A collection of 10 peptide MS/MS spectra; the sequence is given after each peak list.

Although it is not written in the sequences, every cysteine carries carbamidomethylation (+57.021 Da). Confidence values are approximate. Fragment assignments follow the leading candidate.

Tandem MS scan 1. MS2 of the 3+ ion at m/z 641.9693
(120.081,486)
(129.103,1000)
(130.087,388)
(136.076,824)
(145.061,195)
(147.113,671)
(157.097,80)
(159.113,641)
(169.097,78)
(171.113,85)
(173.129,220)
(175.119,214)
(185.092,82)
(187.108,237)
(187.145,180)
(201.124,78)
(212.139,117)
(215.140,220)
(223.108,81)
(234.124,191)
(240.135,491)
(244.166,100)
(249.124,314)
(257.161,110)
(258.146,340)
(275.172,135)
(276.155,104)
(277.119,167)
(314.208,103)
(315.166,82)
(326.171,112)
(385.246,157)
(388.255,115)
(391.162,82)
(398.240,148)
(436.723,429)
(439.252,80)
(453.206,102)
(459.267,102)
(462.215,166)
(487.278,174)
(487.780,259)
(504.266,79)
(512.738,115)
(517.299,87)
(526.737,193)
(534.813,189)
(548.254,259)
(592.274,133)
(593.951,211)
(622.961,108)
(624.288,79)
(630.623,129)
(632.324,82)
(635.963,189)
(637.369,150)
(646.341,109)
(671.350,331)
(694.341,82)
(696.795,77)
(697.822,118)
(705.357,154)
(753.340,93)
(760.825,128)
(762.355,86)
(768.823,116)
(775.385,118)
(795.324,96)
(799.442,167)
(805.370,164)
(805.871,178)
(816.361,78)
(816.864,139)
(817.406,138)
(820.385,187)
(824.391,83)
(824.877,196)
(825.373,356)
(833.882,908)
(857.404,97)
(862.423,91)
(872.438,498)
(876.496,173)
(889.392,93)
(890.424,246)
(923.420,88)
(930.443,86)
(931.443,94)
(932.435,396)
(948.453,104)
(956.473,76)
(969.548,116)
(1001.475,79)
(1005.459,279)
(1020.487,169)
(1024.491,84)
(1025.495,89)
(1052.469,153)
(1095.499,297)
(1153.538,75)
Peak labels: y1-H2O at 129.103 | y15²⁺ at 833.882 | y1 at 147.113 | y7 at 872.438 | b3-H2O at 240.135 | y7²⁺ at 436.723 | y1-NH3 at 130.087 | b16²⁺ at 825.373 | b3 at 258.146 | y16²⁺ at 890.424 | y16³⁺ at 593.951 | y15-H2O²⁺ at 824.877 | b2 at 145.061 | b11²⁺ at 526.737 | prec-H2O³⁺ at 635.963 | y14²⁺ 13C at 805.871 | b10²⁺ at 462.215 | y14²⁺ at 805.370 | b11 at 1052.469 | b16-NH3²⁺ at 816.864 | y2 at 275.172 | y12²⁺ at 697.822 | y6 at 775.385 | b15²⁺ at 768.823 | y3 at 388.255 | y2-H2O at 257.161 | y5 at 646.341 | y17³⁺ at 622.961 | b10-H2O²⁺ at 453.206 | b17²⁺ at 889.392 | y13-NH3²⁺ at 753.340 | b10 at 923.420 | y4 at 517.299 | b4 at 315.166 | y8 at 1001.475 | b16-H2O²⁺ at 816.361
Best candidate: GSLGSQGAKDEPEEELQK with a sodium ion in place of a proton (+21.982 Da); the site is not settled [good]
Organism: Homo sapiens
Measured neutral mass: 1922.886 Da

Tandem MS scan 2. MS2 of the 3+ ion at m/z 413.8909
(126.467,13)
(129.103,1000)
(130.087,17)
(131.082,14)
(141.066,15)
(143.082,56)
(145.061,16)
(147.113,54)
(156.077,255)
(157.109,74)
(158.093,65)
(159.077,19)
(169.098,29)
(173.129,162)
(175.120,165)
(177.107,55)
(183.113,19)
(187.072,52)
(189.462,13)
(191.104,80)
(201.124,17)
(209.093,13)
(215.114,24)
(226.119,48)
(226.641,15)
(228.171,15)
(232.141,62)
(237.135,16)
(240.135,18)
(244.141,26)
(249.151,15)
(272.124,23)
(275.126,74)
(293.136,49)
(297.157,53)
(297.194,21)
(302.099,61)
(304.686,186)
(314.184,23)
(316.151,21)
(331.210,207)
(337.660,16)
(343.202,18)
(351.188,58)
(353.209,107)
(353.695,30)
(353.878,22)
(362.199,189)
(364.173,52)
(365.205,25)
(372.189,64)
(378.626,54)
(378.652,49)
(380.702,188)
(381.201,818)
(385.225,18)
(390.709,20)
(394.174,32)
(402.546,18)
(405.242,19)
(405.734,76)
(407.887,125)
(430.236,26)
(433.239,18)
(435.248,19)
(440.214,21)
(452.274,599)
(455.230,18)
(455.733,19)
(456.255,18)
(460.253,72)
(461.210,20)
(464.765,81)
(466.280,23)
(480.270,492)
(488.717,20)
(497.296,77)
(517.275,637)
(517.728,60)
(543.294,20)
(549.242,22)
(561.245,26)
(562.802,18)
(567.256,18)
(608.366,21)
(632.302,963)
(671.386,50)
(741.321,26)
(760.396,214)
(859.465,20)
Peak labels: y6 at 632.302 | b3 at 381.201 | y5 at 517.275 | a4 at 452.274 | b4 at 480.270 | y7 at 760.396 | y3 at 331.210 | b6²⁺ at 362.199 | y7²⁺ at 380.702 | b5²⁺ at 304.686 | y1 at 175.120 | prec-H2O³⁺ at 407.887 | a3 at 353.209 | b3²⁺ at 191.104 | y1-H2O at 157.109 | y4 at 460.253 | y1-NH3 at 158.093 | y7-NH3²⁺ at 372.189 | y2 at 232.141 | internal N(+0.98)GE at 302.099 | internal GE at 187.072 | b3-NH3 at 364.173 | y8²⁺ at 430.236 | b2 at 244.141 | y2-NH3 at 215.114 | y3-NH3 at 314.184 | b5 at 608.366 | y8 at 859.465 | b7²⁺ at 390.709 | internal GE-CO at 159.077 | b8²⁺ 13C at 455.733 | b8²⁺ at 455.230 | internal HV at 237.135 | internal VK at 228.171
Best candidate: RSHVKN(+0.98)GEVGR [firm]
Modified residues: deamidation on N6
Formula: C50H86N20O17
Organism: Homo sapiens
Measured neutral mass: 1238.651 Da

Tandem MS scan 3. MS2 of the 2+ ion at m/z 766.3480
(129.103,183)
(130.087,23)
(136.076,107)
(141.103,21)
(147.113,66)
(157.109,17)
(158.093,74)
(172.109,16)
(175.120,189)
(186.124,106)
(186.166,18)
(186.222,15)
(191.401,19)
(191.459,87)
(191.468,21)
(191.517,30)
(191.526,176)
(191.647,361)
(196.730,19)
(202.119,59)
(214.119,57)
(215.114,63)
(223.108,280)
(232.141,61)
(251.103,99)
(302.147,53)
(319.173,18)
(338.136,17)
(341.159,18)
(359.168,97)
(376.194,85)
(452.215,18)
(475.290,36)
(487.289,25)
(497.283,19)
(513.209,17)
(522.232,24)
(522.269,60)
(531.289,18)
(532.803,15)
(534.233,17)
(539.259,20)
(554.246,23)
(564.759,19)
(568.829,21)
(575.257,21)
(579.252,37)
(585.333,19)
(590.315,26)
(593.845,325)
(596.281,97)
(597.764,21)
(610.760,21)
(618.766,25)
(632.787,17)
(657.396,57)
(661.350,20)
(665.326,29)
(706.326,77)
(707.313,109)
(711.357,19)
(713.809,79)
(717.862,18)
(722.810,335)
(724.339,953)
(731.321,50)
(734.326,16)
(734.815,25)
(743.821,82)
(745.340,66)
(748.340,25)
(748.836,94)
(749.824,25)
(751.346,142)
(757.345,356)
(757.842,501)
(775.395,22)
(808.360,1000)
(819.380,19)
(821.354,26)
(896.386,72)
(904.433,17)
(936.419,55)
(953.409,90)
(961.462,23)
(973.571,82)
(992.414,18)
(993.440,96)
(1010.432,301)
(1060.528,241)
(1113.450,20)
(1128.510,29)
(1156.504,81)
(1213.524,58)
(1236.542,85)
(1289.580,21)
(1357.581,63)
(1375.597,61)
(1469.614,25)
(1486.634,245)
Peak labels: b8 at 808.360 | y7 at 724.339 | prec-NH3²⁺ at 757.842 | prec-H2O²⁺ at 757.345 | y11 at 1010.432 | a2 at 223.108 | y1 at 175.120 | y7-NH3 at 707.313 | immonium Y at 136.076 | b2 at 251.103 | y4-NH3 at 359.168 | y6 at 596.281 | b10 at 993.440 | y10 at 953.409 | y4 at 376.194 | b11 at 1156.504 | y7-H2O at 706.326 | y1-NH3 at 158.093 | y9 at 896.386 | b14 at 1357.581 | y2-NH3 at 215.114 | y2 at 232.141 | b4 at 522.269 | b12 at 1213.524 | b9 at 936.419 | y3-NH3 at 302.147 | y6-NH3 at 579.252 | a11 at 1128.510 | y8-H2O at 821.354 | y5-NH3 at 522.232 | y5 at 539.259 | y11-H2O at 992.414 | y3 at 319.173 | y13-NH3²⁺ at 632.787 | b3 at 338.136 | y1-H2O at 157.109
Best candidate: SYSR(+28.03)GGGDQGYGSGR [good]
Modified residues: dimethylation on R4
Formula: C62H94N22O24
Organism: Homo sapiens
Measured neutral mass: 1530.681 Da

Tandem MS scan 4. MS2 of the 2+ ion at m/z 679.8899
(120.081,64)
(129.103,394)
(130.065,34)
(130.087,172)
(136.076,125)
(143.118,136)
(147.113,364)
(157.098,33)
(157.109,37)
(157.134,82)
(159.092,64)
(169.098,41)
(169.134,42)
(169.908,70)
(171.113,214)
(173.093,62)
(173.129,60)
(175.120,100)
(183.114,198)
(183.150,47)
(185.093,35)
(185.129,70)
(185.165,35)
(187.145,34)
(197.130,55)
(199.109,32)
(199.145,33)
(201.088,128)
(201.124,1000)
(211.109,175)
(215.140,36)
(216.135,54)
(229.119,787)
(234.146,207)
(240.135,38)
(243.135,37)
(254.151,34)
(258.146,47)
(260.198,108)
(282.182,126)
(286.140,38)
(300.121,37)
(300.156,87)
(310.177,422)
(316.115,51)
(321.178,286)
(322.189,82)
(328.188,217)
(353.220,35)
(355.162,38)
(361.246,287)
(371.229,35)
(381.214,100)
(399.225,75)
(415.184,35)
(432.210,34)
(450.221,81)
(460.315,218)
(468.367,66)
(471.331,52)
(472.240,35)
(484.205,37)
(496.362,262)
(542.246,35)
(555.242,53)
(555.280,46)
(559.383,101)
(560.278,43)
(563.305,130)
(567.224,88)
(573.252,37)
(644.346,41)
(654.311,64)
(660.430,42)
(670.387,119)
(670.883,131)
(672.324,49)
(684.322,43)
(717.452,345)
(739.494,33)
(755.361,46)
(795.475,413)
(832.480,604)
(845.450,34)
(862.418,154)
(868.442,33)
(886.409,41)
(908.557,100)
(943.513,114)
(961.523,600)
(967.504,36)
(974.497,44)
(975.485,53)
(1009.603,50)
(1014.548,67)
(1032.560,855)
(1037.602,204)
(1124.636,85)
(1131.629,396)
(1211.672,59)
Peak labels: b7 at 795.475 | y1-H2O at 129.103 | y1 at 147.113 | y3 at 321.178 | b4 at 496.362 | y2 at 234.146 | b9 at 1037.602 | y1-NH3 at 130.087 | y8 at 862.418 | prec-NH3²⁺ at 670.883 | y5 at 563.305 | prec-H2O²⁺ at 670.387 | b8 at 908.557 | b10 at 1124.636 | y4 at 450.221 | a4 at 468.367 | b11 at 1211.672 | y2-H2O at 216.135 | a9 at 1009.603 | internal PSD at 300.121 | internal PSDIE at 542.246 | y4-H2O at 432.210
Best candidate: RILIPSDIESSK with an M+1 precursor [firm]
Modified residues: none
Formula: C59H104N16O20
Organism: Homo sapiens
Measured neutral mass: 1357.765 Da (M+1 peak)

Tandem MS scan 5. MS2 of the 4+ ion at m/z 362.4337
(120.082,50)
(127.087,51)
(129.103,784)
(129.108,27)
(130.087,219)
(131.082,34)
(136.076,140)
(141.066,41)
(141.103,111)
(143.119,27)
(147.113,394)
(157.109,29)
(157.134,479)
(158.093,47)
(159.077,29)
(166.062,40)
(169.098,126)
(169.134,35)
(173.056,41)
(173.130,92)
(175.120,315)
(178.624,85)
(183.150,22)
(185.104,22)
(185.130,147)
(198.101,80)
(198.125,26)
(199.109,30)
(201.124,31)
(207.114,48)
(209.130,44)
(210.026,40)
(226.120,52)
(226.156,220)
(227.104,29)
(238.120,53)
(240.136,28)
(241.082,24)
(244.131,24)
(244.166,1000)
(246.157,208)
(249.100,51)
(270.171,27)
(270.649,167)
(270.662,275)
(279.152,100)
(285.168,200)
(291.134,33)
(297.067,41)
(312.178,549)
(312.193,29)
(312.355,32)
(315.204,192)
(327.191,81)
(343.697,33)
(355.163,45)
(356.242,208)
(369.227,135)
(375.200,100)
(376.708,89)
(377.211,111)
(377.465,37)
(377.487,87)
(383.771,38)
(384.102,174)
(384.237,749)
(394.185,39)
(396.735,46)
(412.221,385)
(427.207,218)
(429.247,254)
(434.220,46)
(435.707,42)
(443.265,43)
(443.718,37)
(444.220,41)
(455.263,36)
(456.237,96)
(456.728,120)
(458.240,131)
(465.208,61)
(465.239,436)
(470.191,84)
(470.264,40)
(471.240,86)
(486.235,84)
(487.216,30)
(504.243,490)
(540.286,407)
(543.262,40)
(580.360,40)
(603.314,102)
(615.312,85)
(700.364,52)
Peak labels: y2 at 244.166 | y1-H2O at 129.103 | y1 at 147.113 | y4-NH3 at 412.221 | y4 at 429.247 | y2-H2O at 226.156 | y1-NH3 at 130.087 | y3 at 315.204 | b5 at 615.312 | b4-NH3 at 470.191 | b2-H2O at 226.120 | b3-H2O at 355.163 | b8²⁺ 13C at 444.220 | y5-NH3 at 543.262 | b8²⁺ at 443.718 | b4 at 487.216 | b2-NH3 at 227.104 | b2 at 244.131
Best candidate: KDENKVDGMNAPK with an M+1 precursor [firm]
Modified residues: none
Formula: C59H100N18O22S
Organism: Homo sapiens
Measured neutral mass: 1445.706 Da (M+1 peak)

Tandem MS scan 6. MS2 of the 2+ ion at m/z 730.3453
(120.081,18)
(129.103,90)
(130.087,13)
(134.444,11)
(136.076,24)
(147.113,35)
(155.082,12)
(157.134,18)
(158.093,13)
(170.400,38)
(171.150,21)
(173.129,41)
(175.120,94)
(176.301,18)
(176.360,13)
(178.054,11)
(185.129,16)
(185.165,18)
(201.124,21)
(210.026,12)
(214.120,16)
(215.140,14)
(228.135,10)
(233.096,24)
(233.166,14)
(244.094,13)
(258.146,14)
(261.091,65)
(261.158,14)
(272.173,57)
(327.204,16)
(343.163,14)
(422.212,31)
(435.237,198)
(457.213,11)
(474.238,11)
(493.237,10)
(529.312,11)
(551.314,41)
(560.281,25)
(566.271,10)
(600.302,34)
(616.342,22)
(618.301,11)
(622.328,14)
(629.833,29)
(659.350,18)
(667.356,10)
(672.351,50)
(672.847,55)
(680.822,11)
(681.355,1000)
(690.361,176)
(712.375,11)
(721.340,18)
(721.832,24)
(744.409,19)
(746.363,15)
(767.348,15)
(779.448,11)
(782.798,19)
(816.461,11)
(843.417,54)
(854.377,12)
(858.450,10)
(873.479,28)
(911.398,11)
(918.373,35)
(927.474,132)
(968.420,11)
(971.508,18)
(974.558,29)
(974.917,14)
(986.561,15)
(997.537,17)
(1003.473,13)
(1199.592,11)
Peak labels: prec-H3PO4²⁺ at 681.355 | y3 at 435.237 | b8-H3PO4 at 927.474 | y1 at 175.120 | b2 at 261.091 | y9-H3PO4²⁺ at 551.314 | y9²⁺ at 600.302 | immonium Y at 136.076 | prec-NH3²⁺ at 721.832 | a2 at 233.096 | b6 at 744.409 | prec-H2O²⁺ at 721.340 | internal IT at 215.140 | y1-NH3 at 158.093 | y6-H2O at 854.377 | y5-H3PO4 at 618.301 | b4-H2O at 457.213 | y9 at 1199.592 | b7 at 858.450 | y7²⁺ at 493.237
Best candidate: MEITIRNS(+79.97)PYR [firm]
Modified residues: phosphorylation on S8
Formula: C59H99N18O21PS
Measured neutral mass: 1458.676 Da

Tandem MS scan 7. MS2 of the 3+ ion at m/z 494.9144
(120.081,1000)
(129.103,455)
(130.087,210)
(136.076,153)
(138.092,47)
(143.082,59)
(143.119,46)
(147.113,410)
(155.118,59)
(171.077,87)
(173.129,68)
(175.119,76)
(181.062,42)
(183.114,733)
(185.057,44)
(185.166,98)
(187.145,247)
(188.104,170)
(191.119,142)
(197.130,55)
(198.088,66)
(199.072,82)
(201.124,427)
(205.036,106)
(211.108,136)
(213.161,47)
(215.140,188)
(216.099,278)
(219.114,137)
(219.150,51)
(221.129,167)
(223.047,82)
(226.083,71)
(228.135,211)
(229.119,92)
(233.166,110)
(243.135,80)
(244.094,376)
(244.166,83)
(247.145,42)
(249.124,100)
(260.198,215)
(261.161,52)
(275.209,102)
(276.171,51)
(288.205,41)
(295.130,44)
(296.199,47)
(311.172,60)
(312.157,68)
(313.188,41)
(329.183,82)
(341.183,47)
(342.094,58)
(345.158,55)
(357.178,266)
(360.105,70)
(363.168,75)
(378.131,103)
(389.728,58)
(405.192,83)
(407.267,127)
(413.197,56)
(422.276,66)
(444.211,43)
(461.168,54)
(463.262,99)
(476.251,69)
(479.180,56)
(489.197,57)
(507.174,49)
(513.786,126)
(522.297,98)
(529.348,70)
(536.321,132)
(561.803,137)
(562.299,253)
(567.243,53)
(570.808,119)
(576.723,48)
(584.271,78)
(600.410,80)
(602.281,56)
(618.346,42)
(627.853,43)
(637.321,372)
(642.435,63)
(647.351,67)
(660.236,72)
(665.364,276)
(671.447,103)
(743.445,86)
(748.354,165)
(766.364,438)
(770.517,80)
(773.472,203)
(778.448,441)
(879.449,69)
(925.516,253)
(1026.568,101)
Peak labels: immonium F at 120.081 | y1-H2O at 129.103 | y6 at 766.364 | y1 at 147.113 | b2 at 244.094 | y5 at 637.321 | a2 at 216.099 | b3 at 357.178 | y2 at 260.198 | y1-NH3 at 130.087 | y6-H2O at 748.354 | y3 at 407.267 | internal DDF at 378.131 | y4 at 522.297 | a3 at 329.183 | b6-H2O at 584.271 | b2-H2O at 226.083 | internal EDD at 360.105 | y7 at 879.449 | internal EDD-H2O at 342.094 | b6 at 602.281 | internal EDDF at 507.174 | b4 at 444.211
Best candidate: NEISGTLEDDFLK with an M+2 precursor [firm]
Modified residues: none
Formula: C64H101N15O25
Organism: Homo sapiens
Measured neutral mass: 1481.721 Da (M+2 peak)

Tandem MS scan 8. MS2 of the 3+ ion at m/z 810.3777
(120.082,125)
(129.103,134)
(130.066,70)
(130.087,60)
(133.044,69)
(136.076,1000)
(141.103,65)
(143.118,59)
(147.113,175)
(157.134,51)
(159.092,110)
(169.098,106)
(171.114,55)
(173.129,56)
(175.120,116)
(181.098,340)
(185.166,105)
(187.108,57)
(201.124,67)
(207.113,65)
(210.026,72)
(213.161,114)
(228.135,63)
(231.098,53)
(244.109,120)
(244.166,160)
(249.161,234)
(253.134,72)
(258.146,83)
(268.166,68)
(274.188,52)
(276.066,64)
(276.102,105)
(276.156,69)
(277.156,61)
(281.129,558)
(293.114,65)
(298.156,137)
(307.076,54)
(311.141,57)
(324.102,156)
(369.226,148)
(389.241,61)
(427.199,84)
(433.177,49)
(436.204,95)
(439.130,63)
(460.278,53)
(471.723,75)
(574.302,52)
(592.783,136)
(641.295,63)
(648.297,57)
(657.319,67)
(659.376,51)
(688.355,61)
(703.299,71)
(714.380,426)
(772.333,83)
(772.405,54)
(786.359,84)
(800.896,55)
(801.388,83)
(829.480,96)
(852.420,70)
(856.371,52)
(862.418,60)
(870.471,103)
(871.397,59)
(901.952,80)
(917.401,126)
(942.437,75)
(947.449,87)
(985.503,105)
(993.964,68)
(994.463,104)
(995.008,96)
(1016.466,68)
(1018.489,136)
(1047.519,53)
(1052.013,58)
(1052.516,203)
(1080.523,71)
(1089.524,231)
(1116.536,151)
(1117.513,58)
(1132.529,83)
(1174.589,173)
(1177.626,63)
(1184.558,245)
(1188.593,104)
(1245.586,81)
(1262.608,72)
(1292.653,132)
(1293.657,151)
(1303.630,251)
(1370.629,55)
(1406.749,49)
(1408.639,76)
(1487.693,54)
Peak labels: y10 at 1184.558 | y3 at 369.226 | y10²⁺ at 592.783 | y7 at 917.401 | y1 at 175.120 | y6 at 786.359 | b4 at 427.199 | immonium C(cam) at 133.044 | y8 at 1016.466 | y5 at 657.319 | b6 at 641.295 | y11-H2O²⁺ at 648.297 | y12 at 1370.629
Best candidate: QNPSDVM(+15.99)VAVGEPAVMECQPPR with an M+2 precursor [good]
Modified residues: oxidation on M7
Formula: C100H163N29O35S3
Organism: Homo sapiens
Measured neutral mass: 2428.111 Da (M+2 peak)

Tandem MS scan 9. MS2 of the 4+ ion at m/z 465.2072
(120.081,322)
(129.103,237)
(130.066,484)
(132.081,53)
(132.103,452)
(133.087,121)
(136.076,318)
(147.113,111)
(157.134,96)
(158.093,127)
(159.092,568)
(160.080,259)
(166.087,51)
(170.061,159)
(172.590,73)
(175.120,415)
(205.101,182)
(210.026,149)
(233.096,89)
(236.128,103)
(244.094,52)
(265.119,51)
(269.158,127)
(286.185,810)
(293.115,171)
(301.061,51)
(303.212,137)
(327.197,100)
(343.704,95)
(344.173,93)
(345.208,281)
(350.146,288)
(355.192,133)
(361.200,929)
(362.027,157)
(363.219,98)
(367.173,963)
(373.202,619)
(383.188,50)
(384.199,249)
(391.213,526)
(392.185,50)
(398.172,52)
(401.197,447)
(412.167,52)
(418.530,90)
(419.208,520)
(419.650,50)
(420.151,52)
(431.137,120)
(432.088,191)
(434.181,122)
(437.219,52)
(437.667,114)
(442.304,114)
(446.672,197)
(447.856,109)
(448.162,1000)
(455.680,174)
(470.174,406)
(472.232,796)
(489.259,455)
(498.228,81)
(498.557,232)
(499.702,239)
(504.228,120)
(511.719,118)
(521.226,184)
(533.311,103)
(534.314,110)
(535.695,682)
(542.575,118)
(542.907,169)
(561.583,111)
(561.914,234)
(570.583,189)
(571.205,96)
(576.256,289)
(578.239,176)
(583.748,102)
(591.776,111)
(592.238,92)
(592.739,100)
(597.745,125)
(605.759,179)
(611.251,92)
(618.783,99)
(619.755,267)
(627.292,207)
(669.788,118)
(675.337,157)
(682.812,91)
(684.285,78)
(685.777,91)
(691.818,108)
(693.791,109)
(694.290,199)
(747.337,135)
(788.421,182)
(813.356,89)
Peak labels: y2 at 361.200 | y3-NH3 at 472.232 | immonium W at 159.092 | y3 at 489.259 | y1 at 175.120 | y9²⁺ at 627.292 | a2 at 205.101 | y5 at 788.421 | y4 at 675.337 | y11-NH3²⁺ at 747.337 | y1-NH3 at 158.093 | y8²⁺ at 591.776 | y10²⁺ at 691.818 | y9-NH3²⁺ at 618.783 | y2-NH3 at 344.173 | y10-H2O²⁺ at 682.812 | b2 at 233.096 | y12²⁺ at 813.356 | y2-NH3²⁺ at 172.590
Best candidate: MTDQEAIQDLWQWR, carrying a potassium ion in place of a proton (+37.956 Da) at an undetermined site [good]
Organism: Homo sapiens
Measured neutral mass: 1856.800 Da

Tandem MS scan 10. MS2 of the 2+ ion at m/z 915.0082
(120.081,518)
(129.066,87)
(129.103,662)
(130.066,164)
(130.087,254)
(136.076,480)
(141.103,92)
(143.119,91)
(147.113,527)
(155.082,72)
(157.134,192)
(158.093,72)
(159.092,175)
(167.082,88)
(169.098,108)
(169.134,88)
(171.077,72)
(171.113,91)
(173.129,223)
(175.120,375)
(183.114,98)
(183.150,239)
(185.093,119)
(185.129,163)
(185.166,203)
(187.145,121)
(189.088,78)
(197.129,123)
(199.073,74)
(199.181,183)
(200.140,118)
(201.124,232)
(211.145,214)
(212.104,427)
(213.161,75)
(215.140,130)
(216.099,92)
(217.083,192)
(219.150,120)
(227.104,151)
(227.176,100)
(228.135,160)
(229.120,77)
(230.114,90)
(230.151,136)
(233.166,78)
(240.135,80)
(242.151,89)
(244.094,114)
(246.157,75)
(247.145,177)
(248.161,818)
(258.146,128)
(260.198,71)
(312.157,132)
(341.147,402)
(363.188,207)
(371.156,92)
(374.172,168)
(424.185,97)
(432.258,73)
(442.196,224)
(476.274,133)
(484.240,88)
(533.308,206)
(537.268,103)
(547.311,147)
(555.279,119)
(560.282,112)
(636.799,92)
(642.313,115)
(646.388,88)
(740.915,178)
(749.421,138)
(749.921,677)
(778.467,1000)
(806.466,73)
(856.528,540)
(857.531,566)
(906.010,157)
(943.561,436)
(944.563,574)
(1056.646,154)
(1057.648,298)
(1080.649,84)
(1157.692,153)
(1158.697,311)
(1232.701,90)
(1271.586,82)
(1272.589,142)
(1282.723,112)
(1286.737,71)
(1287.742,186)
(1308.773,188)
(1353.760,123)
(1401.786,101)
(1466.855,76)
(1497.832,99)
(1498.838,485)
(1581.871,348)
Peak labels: y14²⁺ at 778.467 | y2 at 248.161 | y1-H2O at 129.103 | y1 at 147.113 | immonium Y at 136.076 | b15 at 1581.871 | y1-NH3 at 130.087 | y3 at 363.188 | prec-H2O²⁺ at 906.010 | y5 at 547.311 | y2-H2O at 230.151 | y4 at 476.274 | b13 at 1353.760 | b12 at 1282.723 | b4 at 371.156 | y11 at 1232.701 | internal AVA at 242.151 | b5 at 484.240 | b14 at 1466.855
Best candidate: ASDPILYRPVAVALDTK [good]
Modified residues: none
Formula: C83H137N21O25
Organism: Homo sapiens
Measured neutral mass: 1828.002 Da

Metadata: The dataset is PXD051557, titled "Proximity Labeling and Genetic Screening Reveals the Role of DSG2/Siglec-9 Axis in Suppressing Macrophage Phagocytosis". The specimen is from Homo sapiens. Sample conditions: strain: A375 melanoma cell line; material: cells; extract: streptavidin enrichment of biotinylated proteins. Enzyme: trypsin. Spectra were acquired by HCD fragmentation; the instrument was Q Exactive.